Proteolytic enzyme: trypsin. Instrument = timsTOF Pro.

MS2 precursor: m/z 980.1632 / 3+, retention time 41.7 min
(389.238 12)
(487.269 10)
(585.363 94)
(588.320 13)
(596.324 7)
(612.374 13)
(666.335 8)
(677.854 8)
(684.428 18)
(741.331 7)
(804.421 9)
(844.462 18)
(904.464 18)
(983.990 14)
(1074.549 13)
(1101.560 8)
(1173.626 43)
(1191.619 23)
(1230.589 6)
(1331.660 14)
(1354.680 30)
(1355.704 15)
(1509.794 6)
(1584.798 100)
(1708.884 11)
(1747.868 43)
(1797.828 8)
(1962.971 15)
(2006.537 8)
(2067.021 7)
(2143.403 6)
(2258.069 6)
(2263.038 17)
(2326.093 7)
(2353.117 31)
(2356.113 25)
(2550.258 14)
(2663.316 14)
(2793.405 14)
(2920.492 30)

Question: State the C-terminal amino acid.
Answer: Lysine (K).

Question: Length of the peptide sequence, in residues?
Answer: Residue count: 26.

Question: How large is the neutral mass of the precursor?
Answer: Multiplying (m/z − 1.00728) by 3 gives a neutral mass of 2937.468 Da.

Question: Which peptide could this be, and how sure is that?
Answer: KGDVVIYESTVYPGVTEEQC(+57.02)VPVLEK
Chance of being right: 99%

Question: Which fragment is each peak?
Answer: [(389.238, "y3"), (585.363, "y5"), (684.428, "y6"), (844.462, "y7"), (1101.560, "y9"), (1230.589, "y10"), (1331.660, "y11"), (666.335, "y11++"), (1584.798, "y14"), (1747.868, "y15"), (612.374, "b6"), (904.464, "b8"), (1191.619, "b11"), (596.324, "b11++"), (1354.680, "b12"), (677.854, "b12++"), (804.421, "b15++"), (1708.884, "b16"), (983.990, "b18++"), (2550.258, "b23"), (2663.316, "b24"), (2793.405, "y25-NH3"), (1074.549, "b10-H2O"), (1173.626, "b11-H2O")]

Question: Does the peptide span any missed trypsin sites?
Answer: Total missed: 1 (after K1).